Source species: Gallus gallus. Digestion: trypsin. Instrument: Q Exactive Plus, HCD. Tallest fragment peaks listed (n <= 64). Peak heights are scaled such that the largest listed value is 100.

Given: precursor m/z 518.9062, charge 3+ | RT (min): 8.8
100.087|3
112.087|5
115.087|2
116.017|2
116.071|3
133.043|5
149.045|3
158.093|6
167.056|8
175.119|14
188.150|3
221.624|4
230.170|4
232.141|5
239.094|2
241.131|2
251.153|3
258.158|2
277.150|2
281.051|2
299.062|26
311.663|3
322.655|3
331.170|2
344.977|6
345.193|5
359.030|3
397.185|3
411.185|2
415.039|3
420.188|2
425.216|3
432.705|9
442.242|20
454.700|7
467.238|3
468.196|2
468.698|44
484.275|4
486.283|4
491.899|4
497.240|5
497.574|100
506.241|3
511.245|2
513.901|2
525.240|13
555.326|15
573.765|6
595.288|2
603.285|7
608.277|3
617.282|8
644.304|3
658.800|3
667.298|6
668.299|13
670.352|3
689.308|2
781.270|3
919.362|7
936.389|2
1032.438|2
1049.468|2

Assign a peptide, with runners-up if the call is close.
1) (tmt)-DRC(cam)C(cam)DLPSM(ox)R (confidence 99%)

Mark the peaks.
112.087 = imm. R-NH3 | 133.043 = imm. C(cam) | 158.093 = y1-NH3 | 175.119 = y1 | 230.170 = tag ion | 251.153 = b2^2 | 258.158 = y2-CH4SO | 322.655 = b3-NH3^2 | 331.170 = b3^2 | 345.193 = b1 | 411.185 = b4^2 | 442.242 = y4-CH4SO | 468.698 = b5^2 | 484.275 = b2-NH3 | 497.574 = precursor-CH4SO^3 | 506.241 = y4 | 525.240 = b6^2 | 555.326 = y5-CH4SO | 573.765 = b7^2 | 608.277 = b8-H2O^2 | 617.282 = b8^2 | 644.304 = b3-NH3 | 670.352 = y6-CH4SO | 919.362 = b5-NH3 | 936.389 = b5 | 1032.438 = b6-NH3 | 1049.468 = b6

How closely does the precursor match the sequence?
The calculated m/z is 518.9057, so the error is +1.0 ppm.

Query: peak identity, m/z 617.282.
Ion b8^2 is the peak at m/z 617.282: the first 8 residues (DRCCDLPS), charge 2+.

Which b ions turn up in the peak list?
b1, b2, b3, b4, b5, b6, b7 and b8.